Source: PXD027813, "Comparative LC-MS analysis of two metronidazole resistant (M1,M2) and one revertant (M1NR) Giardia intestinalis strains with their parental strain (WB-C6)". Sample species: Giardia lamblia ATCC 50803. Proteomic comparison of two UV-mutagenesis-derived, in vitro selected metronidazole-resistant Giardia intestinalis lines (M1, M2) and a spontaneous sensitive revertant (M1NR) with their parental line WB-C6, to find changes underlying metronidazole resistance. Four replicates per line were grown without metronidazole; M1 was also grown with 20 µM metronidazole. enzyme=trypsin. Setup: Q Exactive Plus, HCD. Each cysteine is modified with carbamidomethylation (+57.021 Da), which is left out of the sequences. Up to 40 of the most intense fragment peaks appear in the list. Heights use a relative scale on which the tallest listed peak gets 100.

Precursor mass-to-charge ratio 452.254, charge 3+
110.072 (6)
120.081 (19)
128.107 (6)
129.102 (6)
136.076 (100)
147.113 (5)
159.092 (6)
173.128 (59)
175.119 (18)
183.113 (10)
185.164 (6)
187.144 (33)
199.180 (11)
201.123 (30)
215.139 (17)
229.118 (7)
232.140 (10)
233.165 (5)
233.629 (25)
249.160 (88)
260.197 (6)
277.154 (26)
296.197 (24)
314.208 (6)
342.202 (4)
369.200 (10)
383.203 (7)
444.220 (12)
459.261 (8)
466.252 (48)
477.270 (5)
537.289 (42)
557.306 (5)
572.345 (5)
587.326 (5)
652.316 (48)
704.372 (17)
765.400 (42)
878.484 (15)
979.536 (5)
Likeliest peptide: YIVTIIDAPGHR (very strong)
Mods: none
Explained intensity: 85%
Cleavages seen: 9 of 11
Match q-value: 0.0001
Residues whose order the peaks leave open: Y1-I2, G10-H11
Annotated peaks:
imm Y 136.076
a2 249.160
internal VT-CO 173.128
y6 652.316
y4 466.252
y7 765.400
y5 537.289
internal TI-CO 187.144
internal VT 201.123
b2 277.154
y4^2 233.629
internal IVT-H2O 296.197
y1 175.119
internal TI 215.139
y8 878.484
y3 369.200
internal VT-H2O 183.113
b4-H2O 459.261
internal ID 229.118
y7^2 383.203
internal IVT 314.208
imm H 110.072
y9 979.536
b4 477.270
b5-H2O 572.345
internal IID 342.202